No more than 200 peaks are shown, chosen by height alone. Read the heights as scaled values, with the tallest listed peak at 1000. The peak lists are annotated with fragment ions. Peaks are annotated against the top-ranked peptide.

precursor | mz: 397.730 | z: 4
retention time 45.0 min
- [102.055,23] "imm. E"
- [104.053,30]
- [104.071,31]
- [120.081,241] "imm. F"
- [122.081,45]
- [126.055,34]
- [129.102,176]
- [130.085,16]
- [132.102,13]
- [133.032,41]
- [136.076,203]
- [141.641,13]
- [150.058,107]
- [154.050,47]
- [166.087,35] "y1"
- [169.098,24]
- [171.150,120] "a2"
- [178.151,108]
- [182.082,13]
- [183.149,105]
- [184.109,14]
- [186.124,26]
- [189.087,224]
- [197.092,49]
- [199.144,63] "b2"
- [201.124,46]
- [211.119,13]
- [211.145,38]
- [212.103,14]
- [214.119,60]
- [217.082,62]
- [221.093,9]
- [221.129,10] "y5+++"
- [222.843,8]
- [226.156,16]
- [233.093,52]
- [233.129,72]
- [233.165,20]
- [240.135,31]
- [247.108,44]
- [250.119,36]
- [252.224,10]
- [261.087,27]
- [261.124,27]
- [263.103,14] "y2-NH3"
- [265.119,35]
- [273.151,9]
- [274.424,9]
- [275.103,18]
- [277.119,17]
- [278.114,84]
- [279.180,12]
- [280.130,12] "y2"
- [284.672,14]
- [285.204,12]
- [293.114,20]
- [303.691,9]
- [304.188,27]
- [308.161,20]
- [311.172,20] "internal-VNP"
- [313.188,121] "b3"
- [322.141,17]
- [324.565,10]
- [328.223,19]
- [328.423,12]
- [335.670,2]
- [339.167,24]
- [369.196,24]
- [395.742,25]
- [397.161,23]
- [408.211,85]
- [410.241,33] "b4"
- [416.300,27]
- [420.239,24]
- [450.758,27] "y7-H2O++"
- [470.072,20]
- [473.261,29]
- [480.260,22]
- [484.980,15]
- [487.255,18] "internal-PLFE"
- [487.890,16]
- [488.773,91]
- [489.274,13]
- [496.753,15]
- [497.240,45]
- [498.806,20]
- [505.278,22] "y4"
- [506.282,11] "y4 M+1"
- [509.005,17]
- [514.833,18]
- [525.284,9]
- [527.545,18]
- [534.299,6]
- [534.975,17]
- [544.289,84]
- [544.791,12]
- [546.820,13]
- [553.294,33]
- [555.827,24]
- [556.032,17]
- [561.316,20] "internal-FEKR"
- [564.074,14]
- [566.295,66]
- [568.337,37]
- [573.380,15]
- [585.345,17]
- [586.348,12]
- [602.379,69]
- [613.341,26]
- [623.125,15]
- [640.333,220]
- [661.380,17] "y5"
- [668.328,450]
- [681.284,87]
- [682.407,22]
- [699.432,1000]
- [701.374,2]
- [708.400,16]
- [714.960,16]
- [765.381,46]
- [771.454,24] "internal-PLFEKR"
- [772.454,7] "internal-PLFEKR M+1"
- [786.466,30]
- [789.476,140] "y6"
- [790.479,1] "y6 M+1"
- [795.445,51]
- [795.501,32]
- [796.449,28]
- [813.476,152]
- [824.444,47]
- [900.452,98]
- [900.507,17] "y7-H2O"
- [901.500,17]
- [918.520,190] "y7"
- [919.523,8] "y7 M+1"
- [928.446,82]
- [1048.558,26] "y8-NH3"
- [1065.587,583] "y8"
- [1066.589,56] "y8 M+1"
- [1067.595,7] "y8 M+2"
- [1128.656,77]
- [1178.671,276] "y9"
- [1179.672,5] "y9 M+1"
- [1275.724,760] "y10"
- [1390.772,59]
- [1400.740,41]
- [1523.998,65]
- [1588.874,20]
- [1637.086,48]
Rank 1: VVNPLFEKRPKNF - very strong
Calculated mass: 1586.8933 Da; Share of listed intensity explained: 33%; Protein: Large ribosomal subunit protein eL8 (RPL7A, P62424); Location: 27-39; Species: Homo sapiens; Observed mass: 1586.891 Da
Likely interfering peptide: SEYNPWRKL/3 at m/z 398.21, with 132.10 y1, 217.08 b2, 416.30 y3, 602.38 y4, 699.43 y5, 813.48 y6

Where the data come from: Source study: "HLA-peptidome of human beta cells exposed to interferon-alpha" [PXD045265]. Organism: Homo sapiens. Sample details: strain: ECN90 beta-cell line; material: pancreatic beta cells; treatment: interferon-alpha; fraction: odd HPLC fractions pool. The spectra come from peptides that were not subjected to protease digestion. Acquired on Q Exactive HF.